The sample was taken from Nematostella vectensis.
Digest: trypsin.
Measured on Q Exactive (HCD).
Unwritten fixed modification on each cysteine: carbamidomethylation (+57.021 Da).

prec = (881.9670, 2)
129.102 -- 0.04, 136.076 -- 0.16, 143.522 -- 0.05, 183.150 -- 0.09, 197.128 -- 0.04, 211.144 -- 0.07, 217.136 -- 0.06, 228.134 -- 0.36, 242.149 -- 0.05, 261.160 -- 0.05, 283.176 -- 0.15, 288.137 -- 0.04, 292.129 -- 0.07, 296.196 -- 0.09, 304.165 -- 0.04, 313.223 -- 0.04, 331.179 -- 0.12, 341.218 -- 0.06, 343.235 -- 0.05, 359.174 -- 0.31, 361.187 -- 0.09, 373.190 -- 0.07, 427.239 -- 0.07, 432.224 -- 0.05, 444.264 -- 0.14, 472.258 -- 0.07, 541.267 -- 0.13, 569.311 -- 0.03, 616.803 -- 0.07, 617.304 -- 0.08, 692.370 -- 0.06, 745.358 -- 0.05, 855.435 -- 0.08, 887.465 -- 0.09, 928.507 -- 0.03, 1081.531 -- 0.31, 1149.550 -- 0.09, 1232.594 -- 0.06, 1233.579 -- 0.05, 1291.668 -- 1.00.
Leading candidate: AGVMIPIPEYPLYSGR
How sure: fairly confident, 90%
Calculated monoisotopic mass: 1761.9124 Da
Precursor error: +4.0 ppm
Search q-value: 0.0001
From protein: alanine transaminase (NEMVEDRAFT_v1g235651, A7SLG7)
Location: 175-190
Neutral mass: 1761.919 Da
Stretches of unproven order: A1-V3, P8-E9, P11-R16
Peak identities:
  136.076 immonium Y
  183.150 internal IP-CO
  211.144 internal IP
  228.134 b3
  288.137 internal GVM
  331.179 a4
  359.174 b4
  444.264 a5
  472.258 b5
  541.267 y9^2+
  569.311 b6
  692.370 y6
  855.435 y7
  1081.531 y9
  1291.668 y11